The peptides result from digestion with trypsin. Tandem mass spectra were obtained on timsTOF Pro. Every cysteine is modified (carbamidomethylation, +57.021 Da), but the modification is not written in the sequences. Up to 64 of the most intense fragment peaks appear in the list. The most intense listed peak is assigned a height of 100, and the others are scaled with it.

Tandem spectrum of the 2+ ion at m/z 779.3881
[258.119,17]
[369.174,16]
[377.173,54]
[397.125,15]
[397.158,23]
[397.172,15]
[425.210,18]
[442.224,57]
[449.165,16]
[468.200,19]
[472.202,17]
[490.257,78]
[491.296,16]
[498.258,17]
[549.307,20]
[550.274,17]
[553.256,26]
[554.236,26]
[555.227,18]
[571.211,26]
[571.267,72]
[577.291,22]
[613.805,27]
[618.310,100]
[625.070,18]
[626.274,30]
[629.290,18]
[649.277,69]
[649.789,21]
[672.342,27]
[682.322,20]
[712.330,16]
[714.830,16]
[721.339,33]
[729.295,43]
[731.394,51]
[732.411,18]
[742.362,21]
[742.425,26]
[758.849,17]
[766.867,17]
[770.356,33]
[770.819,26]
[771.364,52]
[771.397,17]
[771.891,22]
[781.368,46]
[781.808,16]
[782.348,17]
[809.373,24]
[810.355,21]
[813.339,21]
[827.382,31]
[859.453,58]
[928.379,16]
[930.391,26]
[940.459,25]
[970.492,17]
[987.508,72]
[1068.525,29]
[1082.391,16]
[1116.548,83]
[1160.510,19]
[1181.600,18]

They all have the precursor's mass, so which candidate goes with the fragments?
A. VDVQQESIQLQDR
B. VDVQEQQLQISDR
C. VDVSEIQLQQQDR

Answer: B

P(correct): 99%
Identified fragments:
y5 618.31
y9 1116.55
y4 490.26
b5 571.27
y8 987.51
y7 859.45
b4 442.22
y3 377.17
y6 731.39
y12-NH3++ 721.34
b7 827.38
b9 1068.53
y10-H2O++ 613.81
y11++ 672.34
b5-NH3 554.24
b5-H2O 553.26
b8 940.46
b7-H2O 809.37
b7-NH3 810.36
b10 1181.60
int. DVQE 472.20
y9-NH3++ 550.27
int. QQLQ 498.26
y8-NH3 970.49